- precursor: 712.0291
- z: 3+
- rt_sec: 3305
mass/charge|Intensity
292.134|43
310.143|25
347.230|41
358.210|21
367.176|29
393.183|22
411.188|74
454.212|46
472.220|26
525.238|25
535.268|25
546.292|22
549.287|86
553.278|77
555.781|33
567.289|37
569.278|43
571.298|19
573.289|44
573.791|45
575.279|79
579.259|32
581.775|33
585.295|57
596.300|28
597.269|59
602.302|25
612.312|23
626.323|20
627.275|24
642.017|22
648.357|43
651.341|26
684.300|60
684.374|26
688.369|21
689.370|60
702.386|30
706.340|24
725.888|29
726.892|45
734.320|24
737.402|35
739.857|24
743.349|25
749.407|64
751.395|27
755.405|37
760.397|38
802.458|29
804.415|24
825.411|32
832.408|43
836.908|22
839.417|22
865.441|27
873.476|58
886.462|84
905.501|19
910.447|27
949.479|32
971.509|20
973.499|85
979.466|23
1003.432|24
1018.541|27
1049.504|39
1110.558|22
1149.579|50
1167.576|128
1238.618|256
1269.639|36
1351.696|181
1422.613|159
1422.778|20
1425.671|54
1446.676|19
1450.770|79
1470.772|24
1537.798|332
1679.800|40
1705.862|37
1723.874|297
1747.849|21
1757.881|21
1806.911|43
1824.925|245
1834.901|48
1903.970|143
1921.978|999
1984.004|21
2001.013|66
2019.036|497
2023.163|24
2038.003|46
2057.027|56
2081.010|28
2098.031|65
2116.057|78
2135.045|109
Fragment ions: 347.230: y3 | 549.287: y5 | 648.357: y6 | 749.407: y7 | 886.462: y8 | 973.499: y9 | 1110.558: y10 | 555.781: y10^2+ | 1167.576: y11 | 1238.618: y12 | 1351.696: y13 | 1450.770: y14 | 725.888: y14^2+ | 1537.798: y15 | 1723.874: y16 | 1824.925: y17 | 1921.978: y18 | 2019.036: y19 | 310.143: b3 | 411.188: b4 | 597.269: b5 | 684.300: b6 | 836.908: b16^2+ | 1149.579: y11-H2O | 760.397: y15-H2O^2+ | 1705.862: y16-H2O | 1806.911: y17-H2O | 1903.970: y18-H2O | 2001.013: y19-H2O | 393.183: b4-H2O | 579.259: b5-H2O | 949.479: b9-H2O | 472.220: internal PTWS | 684.374: internal PTWSVL
Rank 1: DPPTWSVLAGHSHTVSDSIK, very high, 99%
Formula: C94H144N26O31 | Backbone bonds with an ion: 17 of 19 | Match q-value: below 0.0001 | Taxon: Homo sapiens | Observed mass: 2133.065 Da | Stretches of unproven order: S18-K20

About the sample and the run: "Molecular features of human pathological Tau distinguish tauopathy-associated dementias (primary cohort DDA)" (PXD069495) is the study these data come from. organism=Homo sapiens. The enzyme used for digestion was trypsin. Spectra from timsTOF Pro.